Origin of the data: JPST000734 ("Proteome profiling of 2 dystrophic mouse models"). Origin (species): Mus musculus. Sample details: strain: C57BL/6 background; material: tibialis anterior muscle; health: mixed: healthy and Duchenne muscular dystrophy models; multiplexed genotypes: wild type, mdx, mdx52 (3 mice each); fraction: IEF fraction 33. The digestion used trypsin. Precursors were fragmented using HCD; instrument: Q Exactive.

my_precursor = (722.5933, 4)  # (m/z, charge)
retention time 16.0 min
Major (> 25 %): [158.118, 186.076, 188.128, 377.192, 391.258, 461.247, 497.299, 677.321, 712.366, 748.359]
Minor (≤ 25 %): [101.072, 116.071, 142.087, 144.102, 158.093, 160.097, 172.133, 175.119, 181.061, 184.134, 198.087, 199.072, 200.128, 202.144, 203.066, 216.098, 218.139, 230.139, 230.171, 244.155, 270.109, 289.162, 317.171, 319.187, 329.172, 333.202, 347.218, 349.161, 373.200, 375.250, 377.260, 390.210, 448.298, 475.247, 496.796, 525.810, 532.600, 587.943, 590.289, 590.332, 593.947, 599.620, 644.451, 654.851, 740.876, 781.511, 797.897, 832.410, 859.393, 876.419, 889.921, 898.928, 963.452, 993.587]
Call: (tmt)-GK(tmt)HPDGEEDGNSDQSQASEATGGR, probability 99%
Modified residues: a TMT 6/10/11-plex tag on the N-terminus and a TMT 6/10/11-plex tag on K2
Calculated mass: 2886.3382 Da
Mass error: +2.0 ppm
Intensity explained: 54%
Bonds covered: 19 of 23
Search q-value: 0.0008
Protein: Melanoma-associated antigen D1 (Maged2, Q9ER67)
Position in protein: 180-203
Measured neutral mass: 2886.344 Da
Order taken from the database: G1-K2, P4-D5, S12-D13
Ion assignments: 497.299 b5^2, 391.258 b3^2, 677.321 y7, 712.366 b9^2, 461.247 y5, 748.359 y8, 797.897 b11^2, 390.210 y4, 898.928 b13^2, 289.162 y3, 590.332 b7^2, 740.876 b10^2, 590.289 y6, 101.072 immonium Q, 654.851 b8^2, 963.452 y10, 216.098 int QS, 781.511 b3, 475.247 b9^3, 230.171 tag ion, 175.119 y1, 158.093 y1-NH3, 832.410 b12-H2O^2, 198.087 int QS-H2O, 876.419 y9, 525.810 b6^2, 889.921 b13-H2O^2, 993.587 b5, 203.066 int SD, 644.451 b2, 599.620 b13^3, 270.109 int PDG, 859.393 y9-NH3